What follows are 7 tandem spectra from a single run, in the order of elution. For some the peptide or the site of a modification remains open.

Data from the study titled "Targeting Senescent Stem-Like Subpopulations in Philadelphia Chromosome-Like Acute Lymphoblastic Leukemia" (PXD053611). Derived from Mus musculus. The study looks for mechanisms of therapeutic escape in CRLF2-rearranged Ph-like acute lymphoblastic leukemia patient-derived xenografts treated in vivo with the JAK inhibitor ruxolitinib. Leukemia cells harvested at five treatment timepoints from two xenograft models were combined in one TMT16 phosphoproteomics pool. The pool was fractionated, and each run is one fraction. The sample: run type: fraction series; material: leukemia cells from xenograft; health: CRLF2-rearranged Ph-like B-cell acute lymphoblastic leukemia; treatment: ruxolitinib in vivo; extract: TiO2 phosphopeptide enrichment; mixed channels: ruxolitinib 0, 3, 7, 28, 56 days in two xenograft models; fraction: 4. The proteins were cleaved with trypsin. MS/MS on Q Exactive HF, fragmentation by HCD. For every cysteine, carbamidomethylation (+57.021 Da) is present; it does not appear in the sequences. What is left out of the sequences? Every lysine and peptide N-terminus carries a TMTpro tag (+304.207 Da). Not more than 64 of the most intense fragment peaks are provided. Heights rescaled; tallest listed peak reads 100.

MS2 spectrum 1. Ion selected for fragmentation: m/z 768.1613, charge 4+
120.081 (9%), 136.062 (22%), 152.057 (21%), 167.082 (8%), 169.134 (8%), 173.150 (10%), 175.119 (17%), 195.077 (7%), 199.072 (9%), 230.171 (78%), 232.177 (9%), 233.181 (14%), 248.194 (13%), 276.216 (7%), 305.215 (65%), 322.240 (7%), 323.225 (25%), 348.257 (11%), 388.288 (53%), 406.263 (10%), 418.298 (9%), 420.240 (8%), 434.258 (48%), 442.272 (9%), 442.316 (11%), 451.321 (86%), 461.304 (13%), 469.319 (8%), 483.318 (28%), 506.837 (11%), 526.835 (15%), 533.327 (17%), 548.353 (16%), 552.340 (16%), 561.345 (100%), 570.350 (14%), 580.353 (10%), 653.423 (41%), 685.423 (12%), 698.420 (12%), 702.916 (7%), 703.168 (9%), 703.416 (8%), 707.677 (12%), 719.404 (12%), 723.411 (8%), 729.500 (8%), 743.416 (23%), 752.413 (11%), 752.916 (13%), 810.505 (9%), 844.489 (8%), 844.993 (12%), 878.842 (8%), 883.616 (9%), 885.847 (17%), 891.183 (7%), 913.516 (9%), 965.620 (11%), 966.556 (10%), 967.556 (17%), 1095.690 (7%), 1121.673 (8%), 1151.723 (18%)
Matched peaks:
y1 +K: 451.32
y2 +K: 883.62
y2++: 442.32
y3++ +E: 506.84
y4++ +M(ox): 580.35
y6++ +PL: 685.42
b1 +E: 434.26
b2 +V: 533.33
b3 +K: 965.62
b3++: 483.32
b4++ +S: 526.84
y4-CH4SO++: 548.35
y6-CH4SO++: 653.42
b5-H3PO4: 1121.67
b5-H3PO4++: 561.35
a1: 406.26
parent-H3PO4++++: 743.42
whole tag: 305.22
Putative peptide: EVKSS(ph)PSES(ph)PLM(ox)EKK with an M+1 precursor (prob. 70%); else EVKSS(ph)PS(ph)ESPLM(ox)EKK with an M+1 precursor (prob. 15%); else EVKSSPS(ph)ES(ph)PLM(ox)EKK with an M+1 precursor (prob. 10%)

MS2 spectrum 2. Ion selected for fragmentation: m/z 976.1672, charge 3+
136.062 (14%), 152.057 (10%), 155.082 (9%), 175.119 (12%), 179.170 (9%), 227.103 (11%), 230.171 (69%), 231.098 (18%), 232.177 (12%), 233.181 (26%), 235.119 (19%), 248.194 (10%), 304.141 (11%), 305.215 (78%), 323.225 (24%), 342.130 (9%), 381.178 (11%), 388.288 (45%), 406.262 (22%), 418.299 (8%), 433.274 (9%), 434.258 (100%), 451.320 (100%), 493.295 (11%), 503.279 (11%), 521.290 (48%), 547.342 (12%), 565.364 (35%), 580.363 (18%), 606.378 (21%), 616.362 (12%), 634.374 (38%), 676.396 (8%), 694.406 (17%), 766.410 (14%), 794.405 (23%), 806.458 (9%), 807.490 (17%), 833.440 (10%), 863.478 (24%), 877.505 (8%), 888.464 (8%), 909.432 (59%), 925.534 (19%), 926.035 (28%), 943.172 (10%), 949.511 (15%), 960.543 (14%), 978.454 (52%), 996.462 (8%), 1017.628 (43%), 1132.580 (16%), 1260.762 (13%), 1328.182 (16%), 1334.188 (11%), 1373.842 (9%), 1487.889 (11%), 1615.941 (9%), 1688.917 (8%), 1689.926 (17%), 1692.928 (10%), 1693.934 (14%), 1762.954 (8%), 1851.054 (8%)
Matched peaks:
y1 +K: 451.32
y2 +N: 565.36
y3 +E: 694.41
y4 +L: 807.49
y6 +PL: 1017.63
y8 +SR: 1260.76
y9 +L: 1373.84
y10 +N: 1487.89
y11 +Q: 1615.94
y13++ +PH: 925.53
b1 +E: 434.26
b2 +S: 521.29
b3 +L: 634.37
b4 +C: 794.41
b5 +D: 909.43
y3-H2O: 676.40
b2-H2O: 503.28
b3-H2O: 616.36
b6-H3PO4: 978.45
a1: 406.26
a2: 493.30
a3: 606.38
a4: 766.41
parent-H3PO4+++: 943.17
internal-PH: 235.12
whole tag: 305.22
y13++ M+1: 926.04
Putative peptide: ESLCDS(ph)PHQNLSRPLLENK with an M+1 precursor (prob. 99%)
Bonds covered: 15 of 18; Stretches of unproven order: P7-H8, S12-R13, P14-L15

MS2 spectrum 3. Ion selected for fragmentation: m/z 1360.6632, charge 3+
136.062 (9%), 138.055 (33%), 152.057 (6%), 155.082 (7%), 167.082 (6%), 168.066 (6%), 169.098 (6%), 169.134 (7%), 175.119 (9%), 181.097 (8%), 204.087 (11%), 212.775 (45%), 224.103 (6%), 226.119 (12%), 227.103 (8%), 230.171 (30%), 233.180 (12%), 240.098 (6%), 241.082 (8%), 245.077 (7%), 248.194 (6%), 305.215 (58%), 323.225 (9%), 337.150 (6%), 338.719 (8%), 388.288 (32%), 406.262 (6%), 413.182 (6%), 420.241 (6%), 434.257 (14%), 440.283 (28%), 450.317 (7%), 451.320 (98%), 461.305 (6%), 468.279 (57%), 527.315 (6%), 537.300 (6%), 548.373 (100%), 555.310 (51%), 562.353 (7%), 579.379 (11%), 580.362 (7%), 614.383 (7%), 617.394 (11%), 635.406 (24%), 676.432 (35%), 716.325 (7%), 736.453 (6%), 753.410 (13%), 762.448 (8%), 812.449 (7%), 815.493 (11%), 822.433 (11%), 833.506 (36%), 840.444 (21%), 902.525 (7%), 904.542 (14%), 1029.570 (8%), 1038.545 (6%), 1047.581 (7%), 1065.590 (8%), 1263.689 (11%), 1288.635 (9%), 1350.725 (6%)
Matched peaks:
y1 +K: 451.32
y2 +P: 548.37
y3 +S: 635.41
y4 +T: 736.45
y5 +P: 833.51
b1 +Y: 468.28
b2 +S: 555.31
b4 +PT: 753.41
b5 +S: 840.44
b7 +PT: 1038.55
b9 +YS: 1288.64
y3-H2O: 617.39
y5-H2O: 815.49
y6-H3PO4: 902.53
y7-H3PO4: 1065.59
y9-H3PO4: 1263.69
y10-H3PO4: 1350.73
b2-H2O: 537.30
b5-H2O: 822.43
a1: 440.28
a2: 527.32
a5: 812.45
whole tag: 305.22
Putative peptide: YSPTSPTYSPTS(ph)PKYSPTSPTYS(ph)PTSPK with an M+1 precursor (prob. 80%); else YSPTSPTYSPT(ph)SPKYSPTSPTYS(ph)PTSPK with an M+1 precursor (prob. 20%)

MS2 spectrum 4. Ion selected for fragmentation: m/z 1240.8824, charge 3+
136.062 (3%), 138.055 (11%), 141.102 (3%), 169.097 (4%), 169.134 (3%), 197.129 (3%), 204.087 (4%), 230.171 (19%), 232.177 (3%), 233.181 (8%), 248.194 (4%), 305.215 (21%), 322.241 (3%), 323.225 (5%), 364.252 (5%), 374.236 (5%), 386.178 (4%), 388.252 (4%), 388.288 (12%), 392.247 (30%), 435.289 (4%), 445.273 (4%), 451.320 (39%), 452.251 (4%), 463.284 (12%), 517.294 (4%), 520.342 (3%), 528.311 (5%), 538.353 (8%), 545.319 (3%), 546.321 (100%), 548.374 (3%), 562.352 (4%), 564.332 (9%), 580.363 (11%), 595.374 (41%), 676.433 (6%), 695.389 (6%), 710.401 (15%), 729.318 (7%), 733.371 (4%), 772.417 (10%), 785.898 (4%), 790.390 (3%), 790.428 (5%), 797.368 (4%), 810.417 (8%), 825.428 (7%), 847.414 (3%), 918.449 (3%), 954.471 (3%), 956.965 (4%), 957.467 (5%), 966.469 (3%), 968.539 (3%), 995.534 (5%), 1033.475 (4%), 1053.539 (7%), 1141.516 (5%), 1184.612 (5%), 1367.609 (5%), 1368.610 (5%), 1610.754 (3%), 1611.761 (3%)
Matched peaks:
y1 +K: 451.32
y2 +S: 538.35
y3 +G: 595.37
y4 +D: 710.40
y5 +D: 825.43
y6 +E: 954.47
y7 +V: 1053.54
b1 +S: 392.25
b2 +A: 463.28
b3 +T: 564.33
b5 +PE: 790.43
y2-H2O: 520.34
y12-H3PO4: 1610.75
b2-H2O: 445.27
b3-H2O: 546.32
b5-H2O: 772.42
b7-H2O: 968.54
b9-H3PO4: 1184.61
b15-H3PO4++: 956.97
a1: 364.25
a2: 435.29
internal-PV-CO: 169.13
internal-PV: 197.13
internal-DNR: 386.18
whole tag: 305.22
b15-H3PO4++ M+1: 957.47
y12-H3PO4 M+1: 1611.76
Putative peptide: SATPEPVT(ph)DNRDVEDMELS(ph)DVEDDGSK with an M+2 precursor (prob. 80%); else SAT(ph)PEPVTDNRDVEDMELS(ph)DVEDDGSK with an M+2 precursor (prob. 20%)

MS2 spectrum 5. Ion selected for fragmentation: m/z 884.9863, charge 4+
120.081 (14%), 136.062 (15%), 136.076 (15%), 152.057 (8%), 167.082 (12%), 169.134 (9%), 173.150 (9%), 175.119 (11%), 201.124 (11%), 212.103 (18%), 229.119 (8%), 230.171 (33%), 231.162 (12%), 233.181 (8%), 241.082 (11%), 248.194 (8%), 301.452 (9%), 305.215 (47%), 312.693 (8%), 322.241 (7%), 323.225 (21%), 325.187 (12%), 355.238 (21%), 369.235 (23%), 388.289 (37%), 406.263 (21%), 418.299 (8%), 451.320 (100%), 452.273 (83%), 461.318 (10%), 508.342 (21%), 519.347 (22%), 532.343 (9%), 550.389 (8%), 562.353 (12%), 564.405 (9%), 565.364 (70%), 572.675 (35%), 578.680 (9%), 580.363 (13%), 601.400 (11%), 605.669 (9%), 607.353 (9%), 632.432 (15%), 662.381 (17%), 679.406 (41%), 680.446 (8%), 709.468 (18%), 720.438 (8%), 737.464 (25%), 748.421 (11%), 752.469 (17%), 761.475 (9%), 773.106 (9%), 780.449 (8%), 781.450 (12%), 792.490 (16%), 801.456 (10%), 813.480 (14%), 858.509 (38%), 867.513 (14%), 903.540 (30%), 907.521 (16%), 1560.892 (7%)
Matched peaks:
y1 +K: 451.32
y2 +G: 508.34
y3 +G: 565.36
y4 +N: 679.41
y5 +L: 792.49
y6 +D: 907.52
b1 +R: 461.32
b1++: 231.16
b2++ +Y: 312.69
b3 +L: 737.46
b3++: 369.24
b8++: 801.46
y4-NH3: 662.38
b2-NH3: 607.35
b3-NH3: 720.44
b5-H3PO4: 903.54
b5-H3PO4++: 452.27
b8-H3PO4++: 752.47
b10-H3PO4++: 858.51
a3: 709.47
internal-LD-CO: 201.12
internal-PN: 212.10
internal-LD: 229.12
internal-PNL: 325.19
internal-PAK: 601.40
internal-PAKPD: 813.48
immonium Y: 136.08
whole tag: 305.22
Putative peptide: RYLPS(ph)PAKPDPNLYNTLDLNGGK with an M+1 precursor (prob. 99%)
Bonds covered: 10 of 22; Stretches of unproven order: P4-K8, P9-L17

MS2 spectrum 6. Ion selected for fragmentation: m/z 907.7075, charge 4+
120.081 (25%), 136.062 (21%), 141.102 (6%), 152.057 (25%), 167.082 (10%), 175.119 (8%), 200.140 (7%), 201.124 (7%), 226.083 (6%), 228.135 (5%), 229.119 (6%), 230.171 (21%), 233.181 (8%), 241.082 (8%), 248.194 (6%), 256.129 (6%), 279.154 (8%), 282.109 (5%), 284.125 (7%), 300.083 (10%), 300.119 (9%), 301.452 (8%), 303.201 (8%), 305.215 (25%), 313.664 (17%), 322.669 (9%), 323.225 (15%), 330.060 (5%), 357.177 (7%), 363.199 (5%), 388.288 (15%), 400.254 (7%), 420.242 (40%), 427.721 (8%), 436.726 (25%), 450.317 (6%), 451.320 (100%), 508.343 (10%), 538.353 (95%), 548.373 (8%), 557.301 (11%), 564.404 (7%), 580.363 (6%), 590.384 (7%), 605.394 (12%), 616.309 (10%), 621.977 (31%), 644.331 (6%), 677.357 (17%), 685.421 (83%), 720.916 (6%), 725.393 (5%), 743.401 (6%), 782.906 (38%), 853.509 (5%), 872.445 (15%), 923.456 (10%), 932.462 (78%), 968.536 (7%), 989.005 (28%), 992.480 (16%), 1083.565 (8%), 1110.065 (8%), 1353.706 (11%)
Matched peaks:
y1 +K: 451.32
y2 +S: 538.35
y3 +F: 685.42
b1 +D: 420.24
b2 +H: 557.30
b2++: 279.15
b3 +S: 644.33
b3++: 322.67
b4 +V: 743.40
b5 +E: 872.45
b5++: 436.73
b9: 1353.71
b9++: 677.36
b11++ +PN: 782.91
b14++ +PSD: 932.46
b14+++: 621.98
b15++ +I: 989.01
b17++ +LE: 1110.07
y5-H3PO4: 853.51
y6-H3PO4: 968.54
y7-H3PO4: 1083.57
b3-H2O++: 313.66
b4-H2O: 725.39
b4-H2O++: 363.20
b5-H2O++: 427.72
b14-H2O++: 923.46
internal-NL-CO: 200.14
internal-VE-CO: 201.12
internal-NL: 228.14
internal-VE: 229.12
internal-PSD-H2O: 282.11
internal-PSD: 300.12
internal-LEN: 357.18
immonium F: 120.08
whole tag: 305.22
Putative peptide: DHSVEPLRDPNPSDILENLDDS(ph)VFSK with an M+1 precursor (prob. 98%)
Bonds covered: 13 of 25; Stretches of unproven order: P6-D9, P10-N11, P12-D14, L16-E17, N18-V23

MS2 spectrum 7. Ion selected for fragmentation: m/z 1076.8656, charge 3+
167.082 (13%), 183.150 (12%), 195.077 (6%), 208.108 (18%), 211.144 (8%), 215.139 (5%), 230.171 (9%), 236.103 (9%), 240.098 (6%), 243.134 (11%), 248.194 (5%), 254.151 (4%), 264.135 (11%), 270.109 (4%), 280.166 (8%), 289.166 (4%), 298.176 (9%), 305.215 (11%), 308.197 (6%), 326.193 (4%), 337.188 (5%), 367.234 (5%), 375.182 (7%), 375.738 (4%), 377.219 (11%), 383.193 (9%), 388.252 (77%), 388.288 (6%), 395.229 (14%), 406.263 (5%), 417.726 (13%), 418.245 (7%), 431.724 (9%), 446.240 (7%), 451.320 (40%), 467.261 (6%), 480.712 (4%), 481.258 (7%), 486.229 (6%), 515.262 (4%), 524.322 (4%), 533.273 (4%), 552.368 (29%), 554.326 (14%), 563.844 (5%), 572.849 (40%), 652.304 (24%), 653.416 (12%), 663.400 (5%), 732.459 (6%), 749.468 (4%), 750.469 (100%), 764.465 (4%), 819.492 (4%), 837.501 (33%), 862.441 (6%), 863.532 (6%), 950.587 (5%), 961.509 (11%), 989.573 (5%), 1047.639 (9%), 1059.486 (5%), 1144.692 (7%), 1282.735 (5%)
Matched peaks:
y1 +K: 451.32
y2 +T: 552.37
y3 +T: 653.42
y4 +P: 750.47
y4++: 375.74
y5 +S: 837.50
y6 +L: 950.59
y7 +P: 1047.64
y7++: 524.32
y8 +P: 1144.69
y8++: 572.85
b1 +T(ph): 486.23
y4-H2O: 732.46
y5-H2O: 819.49
y8-H2O++: 563.84
b3-H3PO4: 652.30
b5-H3PO4: 862.44
internal-PL-CO: 183.15
internal-PL: 211.14
internal-LE-CO: 215.14
internal-LE: 243.13
internal-PLS-H2O: 280.17
internal-PLS: 298.18
internal-PPL: 308.20
internal-PPLS: 395.23
whole tag: 305.22
Putative peptide: T(ph)PS(ph)PLALEDTVELSS(ph)PPLSPTTK (prob. 45%); else T(ph)PS(ph)PLALEDT(ph)VELSSPPLSPTTK (prob. 30%); else T(ph)PS(ph)PLALEDTVELS(ph)SPPLSPTTK (prob. 25%)